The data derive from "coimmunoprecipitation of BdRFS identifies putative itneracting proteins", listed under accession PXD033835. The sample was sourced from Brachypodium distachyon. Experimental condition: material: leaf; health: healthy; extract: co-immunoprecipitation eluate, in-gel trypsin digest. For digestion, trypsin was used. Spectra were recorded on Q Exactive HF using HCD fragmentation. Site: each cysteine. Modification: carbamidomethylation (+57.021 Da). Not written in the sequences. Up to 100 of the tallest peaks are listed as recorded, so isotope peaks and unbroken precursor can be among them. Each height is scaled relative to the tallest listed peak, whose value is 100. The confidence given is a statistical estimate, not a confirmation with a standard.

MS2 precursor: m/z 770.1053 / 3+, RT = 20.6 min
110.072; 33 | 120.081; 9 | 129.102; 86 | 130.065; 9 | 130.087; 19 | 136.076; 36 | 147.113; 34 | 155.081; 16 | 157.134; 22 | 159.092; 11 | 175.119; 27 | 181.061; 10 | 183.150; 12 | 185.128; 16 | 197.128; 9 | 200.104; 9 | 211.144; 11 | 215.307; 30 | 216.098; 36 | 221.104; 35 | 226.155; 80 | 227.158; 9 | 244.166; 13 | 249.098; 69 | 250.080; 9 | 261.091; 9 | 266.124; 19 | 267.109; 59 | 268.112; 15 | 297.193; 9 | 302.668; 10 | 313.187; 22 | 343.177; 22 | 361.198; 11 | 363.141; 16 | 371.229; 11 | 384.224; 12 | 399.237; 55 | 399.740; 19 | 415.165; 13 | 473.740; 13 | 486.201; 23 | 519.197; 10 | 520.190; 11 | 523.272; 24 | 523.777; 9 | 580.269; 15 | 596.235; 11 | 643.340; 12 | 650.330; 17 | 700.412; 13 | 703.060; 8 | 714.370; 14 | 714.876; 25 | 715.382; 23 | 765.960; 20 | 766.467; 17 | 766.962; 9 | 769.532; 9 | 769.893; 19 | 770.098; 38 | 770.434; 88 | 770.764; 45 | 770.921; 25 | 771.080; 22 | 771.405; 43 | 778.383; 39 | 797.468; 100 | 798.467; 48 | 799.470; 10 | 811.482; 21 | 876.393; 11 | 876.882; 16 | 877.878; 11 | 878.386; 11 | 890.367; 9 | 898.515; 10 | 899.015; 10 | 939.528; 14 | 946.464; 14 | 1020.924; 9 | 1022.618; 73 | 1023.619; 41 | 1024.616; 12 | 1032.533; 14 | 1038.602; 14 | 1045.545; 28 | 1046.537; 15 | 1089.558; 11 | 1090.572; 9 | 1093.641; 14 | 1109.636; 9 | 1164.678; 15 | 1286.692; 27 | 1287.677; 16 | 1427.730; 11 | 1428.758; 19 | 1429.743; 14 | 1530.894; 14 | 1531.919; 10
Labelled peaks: 175.119 y1 +R, 700.412 y6, 797.468 y7 +P, 399.237 y7^2, 1022.618 y9 +PK, 1093.641 y10 +A, 1164.678 y11 +A, 1530.894 y15, 765.960 y15^2, 898.515 y17^2 +HQ, 185.128 b2 +AL, 313.187 b3 +Q, 384.224 b4 +A, 650.330 b6 +EH, 778.383 b7 +Q, 946.464 b9 +PA, 473.740 b9^2, 1045.545 b10 +V, 523.272 b10^2, 1286.692 b13 +VAA, 157.134 a2, 770.098 prec^3, 297.193 int APK, 110.072 Imm-H, 120.081 Imm-F, 399.740 y7^2 iso1, 523.777 b10^2 iso1, 766.467 y15^2 iso1, 770.434 prec^3 iso1, 770.764 prec^3 iso2, 798.467 y7 iso1, 799.470 y7 iso2, 899.015 y17^2 iso1, 1023.619 y9 iso1, 1024.616 y9 iso2
Possible identities:
  ALQAEHQPAVVAAPKPPALPFR | firm, 99%
Modified residues: none
Precursor error: +3.9 ppm
Share of listed intensity explained: 44%
Backbone bonds with an ion: 14 of 21
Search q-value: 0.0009
Measured neutral mass: 2307.294 Da
Stretches of unproven order: A1-L2, P8-A9, P14-K15, P17-F21